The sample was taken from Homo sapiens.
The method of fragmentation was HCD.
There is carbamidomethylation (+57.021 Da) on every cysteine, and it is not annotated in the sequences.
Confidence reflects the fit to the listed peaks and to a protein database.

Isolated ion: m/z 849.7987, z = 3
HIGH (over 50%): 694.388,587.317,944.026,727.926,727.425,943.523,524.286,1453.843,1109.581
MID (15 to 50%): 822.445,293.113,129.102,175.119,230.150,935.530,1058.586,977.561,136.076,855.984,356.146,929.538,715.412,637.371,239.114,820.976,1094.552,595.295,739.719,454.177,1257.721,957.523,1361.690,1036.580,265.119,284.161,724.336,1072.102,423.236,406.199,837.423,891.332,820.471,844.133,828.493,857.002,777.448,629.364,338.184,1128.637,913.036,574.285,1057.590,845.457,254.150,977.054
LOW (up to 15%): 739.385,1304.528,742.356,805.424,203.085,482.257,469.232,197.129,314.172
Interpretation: SESKYEIASVPVSLQTLKPVTDR
Confidence in the match: 90%
Other contenders: none found
Bonds covered: 12 of 22
From protein: WD repeat-containing protein WRAP73 (WRAP73, Q9P2S5)
Residues: 304-326
Species: Homo sapiens
Residues the ladder does not order: S1-K4, E6-I7, S9-V10, P11-V12, S13-L14, P19-D22
Fragment assignments:
175.119 y1
587.317 y5
715.412 y6
828.493 y7
929.538 y8
1057.590 y9
1257.721 y11
629.364 y11++
1453.843 y13
727.425 y13++
820.471 y15++
855.984 y16++
977.054 y18++
1058.586 y19++
1094.552 b10
844.133 p-NH3+++
284.161 int. SVP
314.172 int. EIA
406.199 int. YEI
136.076 Imm-Y
727.926 y13++ 13C
820.976 y15++ 13C